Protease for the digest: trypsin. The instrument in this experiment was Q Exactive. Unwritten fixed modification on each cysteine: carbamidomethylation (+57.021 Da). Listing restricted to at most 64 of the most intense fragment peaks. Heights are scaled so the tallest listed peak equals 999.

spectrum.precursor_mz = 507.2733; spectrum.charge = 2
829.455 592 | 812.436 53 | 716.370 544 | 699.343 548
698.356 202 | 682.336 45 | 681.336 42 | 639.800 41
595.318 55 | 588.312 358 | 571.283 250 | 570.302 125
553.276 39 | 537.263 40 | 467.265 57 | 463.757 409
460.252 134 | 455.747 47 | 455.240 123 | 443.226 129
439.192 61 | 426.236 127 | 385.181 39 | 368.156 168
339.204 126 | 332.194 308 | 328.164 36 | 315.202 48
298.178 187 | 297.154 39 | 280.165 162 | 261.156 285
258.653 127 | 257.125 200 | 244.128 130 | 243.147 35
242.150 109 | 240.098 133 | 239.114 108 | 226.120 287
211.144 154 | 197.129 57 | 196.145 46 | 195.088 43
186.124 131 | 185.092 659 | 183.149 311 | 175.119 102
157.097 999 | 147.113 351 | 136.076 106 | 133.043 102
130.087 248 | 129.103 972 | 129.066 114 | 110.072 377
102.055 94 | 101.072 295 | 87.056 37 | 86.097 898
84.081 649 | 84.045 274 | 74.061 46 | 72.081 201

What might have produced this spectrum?
SPLQQQANK
Chance of being right: 0.99

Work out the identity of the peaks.
- a2, 157.097
- y1-18, 129.103
- immonium L/I, 86.097
- b2, 185.092
- immonium K-17, 84.081
- y7, 829.455
- y6-17, 699.343
- y6, 716.370
- y8(2+), 463.757
- y5, 588.312
- y1, 147.113
- internal PL-28, 183.149
- y3, 332.194
- immonium Q, 101.072
- y2, 261.156
- immonium Q-17, 84.045
- y5-17, 571.283
- y1-17, 130.087
- internal QQ, 257.125
- b3, 298.178
- b3-18, 280.165
- internal PL, 211.144
- y4, 460.252
- y2-17, 244.128
- y4-17, 443.226
- b4, 426.236
- internal PLQ, 339.204
- y8-17(2+), 455.240
- internal LQ, 242.150
- internal PLQQ, 467.265
- internal PLQQQ, 595.318
- b5-17, 537.263
- internal QQQ, 385.181
- immonium N, 87.056
- internal QQA, 328.164
- y2-18, 243.147

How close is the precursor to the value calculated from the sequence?
We calculate m/z 507.2724, so the error is +1.9 ppm.

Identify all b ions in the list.
b2, b3 and b4.